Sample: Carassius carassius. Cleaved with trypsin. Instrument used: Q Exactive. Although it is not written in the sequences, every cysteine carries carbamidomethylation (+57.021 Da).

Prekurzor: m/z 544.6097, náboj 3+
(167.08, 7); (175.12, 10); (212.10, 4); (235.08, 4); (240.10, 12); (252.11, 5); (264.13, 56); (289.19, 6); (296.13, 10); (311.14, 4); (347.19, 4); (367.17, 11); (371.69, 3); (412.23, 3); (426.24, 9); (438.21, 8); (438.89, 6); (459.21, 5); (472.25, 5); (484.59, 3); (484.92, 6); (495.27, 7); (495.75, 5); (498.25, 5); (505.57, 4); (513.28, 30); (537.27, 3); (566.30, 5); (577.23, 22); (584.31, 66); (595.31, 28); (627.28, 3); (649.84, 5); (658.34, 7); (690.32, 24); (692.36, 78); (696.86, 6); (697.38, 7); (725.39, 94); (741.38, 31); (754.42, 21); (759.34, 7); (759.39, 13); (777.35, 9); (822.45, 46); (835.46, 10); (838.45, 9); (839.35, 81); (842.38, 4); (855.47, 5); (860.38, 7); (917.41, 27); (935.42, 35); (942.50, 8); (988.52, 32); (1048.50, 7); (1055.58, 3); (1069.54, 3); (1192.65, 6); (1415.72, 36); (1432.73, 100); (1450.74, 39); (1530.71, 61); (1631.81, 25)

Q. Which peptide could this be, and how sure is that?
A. [Gln->pyro-Glu]-QQAEHLSTGLASHAAK [very high]

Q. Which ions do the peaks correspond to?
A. 212.10 a2 | 240.10 b2 | 289.19 y3 | 296.13 int(ASH) | 311.14 b3 | 367.17 int(ASHA) | 426.24 y4 | 459.21 b9-H2O++ | 495.27 y5-H2O | 513.28 y5 | 566.30 y6-H2O | 577.23 b5 | 584.31 y6 | 690.32 b6 | 696.86 y14++ | 754.42 y8 | 759.34 b7-H2O | 777.35 b7 | 838.45 y9-NH3 | 855.47 y9 | 860.38 b8-H2O | 917.41 b9-H2O | 935.42 b9 | 942.50 y10 | 1048.50 b10 | 1055.58 y11 | 1192.65 y12 | 1631.81 p

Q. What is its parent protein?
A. FERM, ARHGEF and pleckstrin domain-containing protein 1 (LOC113100298, A0A6P6PJG5, Carassius auratus), residues 524 to 539 (not unique: other genes encoding it, 1).

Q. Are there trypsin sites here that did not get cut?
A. Zero.